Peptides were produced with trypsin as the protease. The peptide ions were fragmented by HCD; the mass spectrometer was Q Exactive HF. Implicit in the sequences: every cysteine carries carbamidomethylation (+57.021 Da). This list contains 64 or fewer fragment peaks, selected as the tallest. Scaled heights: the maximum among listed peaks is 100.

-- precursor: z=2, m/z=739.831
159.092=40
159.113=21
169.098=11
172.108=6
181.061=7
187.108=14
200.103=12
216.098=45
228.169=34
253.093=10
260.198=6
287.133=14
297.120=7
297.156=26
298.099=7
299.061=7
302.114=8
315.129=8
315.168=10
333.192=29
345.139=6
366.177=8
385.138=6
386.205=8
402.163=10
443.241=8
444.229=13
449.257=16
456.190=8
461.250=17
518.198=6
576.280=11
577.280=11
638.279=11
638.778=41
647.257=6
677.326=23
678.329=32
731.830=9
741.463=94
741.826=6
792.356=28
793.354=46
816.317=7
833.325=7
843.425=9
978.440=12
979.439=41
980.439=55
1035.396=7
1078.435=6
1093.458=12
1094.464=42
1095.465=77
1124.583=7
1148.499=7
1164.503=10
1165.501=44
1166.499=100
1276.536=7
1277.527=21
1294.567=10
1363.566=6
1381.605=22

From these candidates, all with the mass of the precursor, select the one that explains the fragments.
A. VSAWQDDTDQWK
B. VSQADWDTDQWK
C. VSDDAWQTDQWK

B

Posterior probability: 99%
Peak assignments: 159.092 immonium W, 333.192 y2, 792.356 y6, 297.156 b3-H2O, 677.326 y5, 159.113 a2, 461.250 y3, 187.108 b2, 444.229 y3-NH3, 978.440 y7, 1093.458 y8, 169.098 b2-H2O, 576.280 y4, 638.279 y10-NH3^2, 1164.503 y9, 315.168 b3, 402.163 int. SQAD, 315.129 int. QAD, 386.205 b4, 443.241 y3-H2O, 345.139 int. TDQ